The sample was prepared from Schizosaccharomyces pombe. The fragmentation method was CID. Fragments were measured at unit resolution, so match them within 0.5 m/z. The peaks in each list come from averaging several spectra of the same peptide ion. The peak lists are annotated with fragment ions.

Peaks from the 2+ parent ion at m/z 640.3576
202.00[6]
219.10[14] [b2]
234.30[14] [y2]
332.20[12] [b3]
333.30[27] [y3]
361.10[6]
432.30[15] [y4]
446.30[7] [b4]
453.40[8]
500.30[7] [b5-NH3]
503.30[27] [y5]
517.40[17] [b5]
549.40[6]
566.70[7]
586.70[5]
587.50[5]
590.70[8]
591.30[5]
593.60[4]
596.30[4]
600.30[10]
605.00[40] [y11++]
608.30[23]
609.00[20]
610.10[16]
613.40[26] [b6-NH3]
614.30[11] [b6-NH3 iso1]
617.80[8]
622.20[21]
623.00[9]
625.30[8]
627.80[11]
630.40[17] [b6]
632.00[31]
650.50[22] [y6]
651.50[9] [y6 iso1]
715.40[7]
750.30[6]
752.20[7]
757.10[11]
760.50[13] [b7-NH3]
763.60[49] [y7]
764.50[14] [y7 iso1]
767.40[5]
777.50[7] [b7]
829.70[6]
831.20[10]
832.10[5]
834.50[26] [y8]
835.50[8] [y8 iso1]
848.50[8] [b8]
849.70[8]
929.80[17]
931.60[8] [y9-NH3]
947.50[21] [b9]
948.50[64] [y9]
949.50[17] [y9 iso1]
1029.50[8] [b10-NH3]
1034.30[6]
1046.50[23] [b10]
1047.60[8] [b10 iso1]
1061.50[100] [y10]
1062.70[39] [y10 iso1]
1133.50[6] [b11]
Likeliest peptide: AM[Oxidation]LNALFAVVSK
Match confidence: 0.99
Not ruled out: none
Chemical formula: C58H98N14O16S
Cleavages seen: 11 of 11
Protein: eIF-2-alpha kinase activator gcn1 (gcn1, Q10105)